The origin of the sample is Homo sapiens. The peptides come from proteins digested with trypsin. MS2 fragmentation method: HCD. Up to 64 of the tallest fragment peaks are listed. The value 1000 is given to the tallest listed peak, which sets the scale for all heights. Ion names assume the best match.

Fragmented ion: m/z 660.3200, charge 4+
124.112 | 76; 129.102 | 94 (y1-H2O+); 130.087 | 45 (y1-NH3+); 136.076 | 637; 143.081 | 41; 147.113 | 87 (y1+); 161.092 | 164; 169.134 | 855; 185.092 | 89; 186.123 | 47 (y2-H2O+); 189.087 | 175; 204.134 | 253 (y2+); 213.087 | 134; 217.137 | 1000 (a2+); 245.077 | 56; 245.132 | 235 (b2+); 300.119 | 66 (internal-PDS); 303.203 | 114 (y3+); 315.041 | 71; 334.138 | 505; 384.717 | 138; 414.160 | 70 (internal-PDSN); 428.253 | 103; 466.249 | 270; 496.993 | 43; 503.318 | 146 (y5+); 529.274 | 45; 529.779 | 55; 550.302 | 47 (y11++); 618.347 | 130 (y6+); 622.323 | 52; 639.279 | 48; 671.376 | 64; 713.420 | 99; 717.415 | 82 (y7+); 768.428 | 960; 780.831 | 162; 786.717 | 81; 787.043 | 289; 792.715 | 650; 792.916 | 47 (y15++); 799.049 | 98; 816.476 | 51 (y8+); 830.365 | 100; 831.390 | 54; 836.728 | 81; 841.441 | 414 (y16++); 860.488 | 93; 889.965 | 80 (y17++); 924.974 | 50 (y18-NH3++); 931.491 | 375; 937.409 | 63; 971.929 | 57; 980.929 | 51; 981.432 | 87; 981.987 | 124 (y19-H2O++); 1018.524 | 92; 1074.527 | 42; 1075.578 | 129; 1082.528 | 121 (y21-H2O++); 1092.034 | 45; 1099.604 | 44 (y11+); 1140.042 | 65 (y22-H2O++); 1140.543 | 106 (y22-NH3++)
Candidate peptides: {"IMPDSNDSPPAEREPGEVVDSLVGK": "near certain"}
Molecular formula: C111H180N30O42S; Share of listed intensity explained: 33%; Backbone bonds with an ion: 12 of 24; From protein: Spindlin-1 (SPIN1, Q9Y657); Location: 192-216; Species: Homo sapiens; Observed mass: 2637.251 Da; Stretches of unproven order: I1-M2, P3-S8, A11-E14, P15-E17, S21-L22